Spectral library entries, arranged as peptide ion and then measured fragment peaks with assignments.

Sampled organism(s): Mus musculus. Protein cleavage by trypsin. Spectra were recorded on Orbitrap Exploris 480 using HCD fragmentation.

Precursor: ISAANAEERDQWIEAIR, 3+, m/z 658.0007
(159.077;8) "int SA"
(159.093;8) "imm(W)"
(173.128;15) "a2"
(175.119;17) "y1"
(183.113;16) "b2-H2O"
(201.124;16) "b2"
(249.099;16)
(254.151;13) "b3-H2O"
(267.110;15)
(269.461;6)
(320.137;6)
(338.147;9)
(347.120;5)
(348.852;5)
(359.241;11) "y3"
(488.284;12) "y4"
(493.209;5)
(593.829;7)
(601.370;8) "y5"
(722.858;11) "y11++"
(723.382;6)
(751.441;9)
(758.382;23) "y12++"
(806.898;7) "y13-NH3++"
(809.167;6)
(815.402;34) "y13++"
(850.920;36) "y14++"
(864.528;12)
(886.441;71) "y15++"
(915.501;10) "y7"
(920.962;7) "y16-H2O++"
(921.450;7) "y16-NH3++"
(921.944;10) "y16-NH3++ M+1"
(929.957;100) "y16++"
(934.955;8)
(977.621;9)
(1030.516;9)
(1048.645;15)
(1564.204;6)
Estimated confidence: 0.99

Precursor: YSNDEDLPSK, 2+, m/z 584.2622
(129.102;9) "y1-H2O"
(130.086;5) "y1-NH3"
(136.076;42) "imm(Y)"
(136.088;3)
(147.113;11) "y1"
(157.120;2)
(157.134;100)
(175.120;6)
(178.087;2)
(185.128;26)
(215.139;3)
(223.109;10) "a2"
(229.094;4)
(231.098;3)
(234.145;12) "y2"
(241.083;5)
(251.103;4) "b2"
(313.192;3)
(314.175;3)
(331.198;24) "y3"
(381.215;5)
(444.282;6) "y4"
(450.284;3)
(484.178;2)
(495.255;4)
(521.317;6)
(563.270;5)
(567.178;3)
(569.269;7)
(576.247;3)
(609.300;5)
(610.298;6)
(642.336;2)
(649.379;7)
(688.350;4) "y6"
(695.347;3)
(707.319;4)
(716.311;3)
(723.343;6)
(724.350;15)
(731.283;3)
(778.422;5)
(803.379;4) "y7"
(835.369;5)
(836.356;3)
(845.356;3)
(852.385;6)
(853.384;21)
(917.418;6) "y8"
(946.398;3)
(947.397;4)
(963.432;3)
(964.412;11)
(981.422;11)
(982.432;47)
(1004.455;10) "y9"
(1140.911;3)
Estimated confidence: 0.99

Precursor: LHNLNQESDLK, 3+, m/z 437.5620
(147.099;18)
(147.113;59) "y1"
(169.133;22)
(173.128;51)
(175.119;65)
(183.113;43)
(251.150;100) "b2"
(260.198;75) "y2"
(272.163;29)
(294.143;25)
(363.181;49)
(365.195;57) "b3"
(421.151;22)
(432.216;43)
(462.255;44) "y4"
(467.223;22)
(478.278;28) "b4"
(500.237;38)
(503.260;31)
(534.260;28)
(534.744;24)
(587.270;40)
(591.297;36) "y5"
(592.309;19) "b5"
(602.334;20)
(610.340;49)
(640.329;23)
(662.282;21)
(673.360;44)
(715.329;37)
(741.382;25)
(1090.781;20)
Estimated confidence: 0.99

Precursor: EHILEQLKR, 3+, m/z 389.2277
(129.102;100)
(130.086;36)
(135.893;17)
(136.076;61)
(136.213;16)
(143.118;14)
(147.113;59)
(173.130;17)
(175.120;72) "y1"
(183.113;25)
(197.128;17)
(199.182;32)
(200.140;34) "y3-NH3++"
(204.136;24)
(215.139;19)
(221.104;38)
(249.099;94) "b2-H2O"
(267.108;21) "b2"
(303.214;27) "y2"
(309.627;18)
(346.215;16) "y8+++"
(346.547;28)
(371.231;42)
(380.204;26)
(416.298;34) "y3"
(435.276;26)
(450.292;24) "y7++"
(459.245;28)
(506.569;17)
(544.361;27) "y4"
(550.297;22)
(579.327;20)
(595.296;20)
(606.303;15)
(638.365;19)
(666.359;35)
(673.399;58) "y5"
(786.493;20) "y6"
Estimated confidence: 0.99